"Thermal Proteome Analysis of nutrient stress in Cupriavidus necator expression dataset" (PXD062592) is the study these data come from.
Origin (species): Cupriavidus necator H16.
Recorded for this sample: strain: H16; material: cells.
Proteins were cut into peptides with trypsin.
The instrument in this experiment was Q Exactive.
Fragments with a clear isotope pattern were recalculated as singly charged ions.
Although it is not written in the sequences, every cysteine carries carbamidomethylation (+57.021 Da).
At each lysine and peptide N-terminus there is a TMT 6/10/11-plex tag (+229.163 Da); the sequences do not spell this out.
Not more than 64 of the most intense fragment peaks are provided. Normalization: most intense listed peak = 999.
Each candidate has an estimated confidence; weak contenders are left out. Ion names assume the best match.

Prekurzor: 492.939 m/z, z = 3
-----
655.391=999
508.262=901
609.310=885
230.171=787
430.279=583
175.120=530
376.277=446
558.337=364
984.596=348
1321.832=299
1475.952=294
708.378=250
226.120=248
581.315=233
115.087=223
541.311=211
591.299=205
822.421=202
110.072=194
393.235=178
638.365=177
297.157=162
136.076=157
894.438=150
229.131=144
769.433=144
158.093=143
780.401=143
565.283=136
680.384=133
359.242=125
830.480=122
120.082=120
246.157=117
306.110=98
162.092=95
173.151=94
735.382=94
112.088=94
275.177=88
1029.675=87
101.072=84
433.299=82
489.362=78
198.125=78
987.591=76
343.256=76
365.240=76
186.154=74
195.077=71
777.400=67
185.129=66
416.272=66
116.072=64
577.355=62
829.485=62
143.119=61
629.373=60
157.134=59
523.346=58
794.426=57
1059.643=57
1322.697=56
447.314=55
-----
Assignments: 175.120 = y1 +R, 246.157 = y2 +A, 359.242 = y3 +L, 430.279 = y4 +A, 558.337 = y5 +Q, 655.391 = y6 +P, 769.433 = y7 +N, 393.235 = b1 +Y, 508.262 = b2 +D, 609.310 = b3 +T, 708.378 = b4 +V, 822.421 = b5 +N, 158.093 = y1-NH3, 229.131 = y2-NH3, 541.311 = y5-NH3, 638.365 = y6-NH3, 591.299 = b3-H2O, 365.240 = a1, 581.315 = a3, 680.384 = a4, 794.426 = a5, 157.134 = int. AL-CO, 185.129 = int. AL, 198.125 = int. PQ-CO, 226.120 = int. PQ, 297.157 = int. PQA, 101.072 = imm Q, 112.088 = imm R-NH3, 136.076 = imm Y, 230.171 = cleaved tag
Top hit: YDTVNPQALAR, confident, 99%
Mods: only the fixed ones
Chemical formula: C62[13C]4H106N17[15N]O20
Monoisotopic mass: 1475.7935 Da
Explained intensity: 67%
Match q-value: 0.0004
Protein match: ABC transporter substrate-binding protein (H16_A3688, Q0K5H6)
Protein's organism: Cupriavidus necator
Order not fixed by the main ion series: none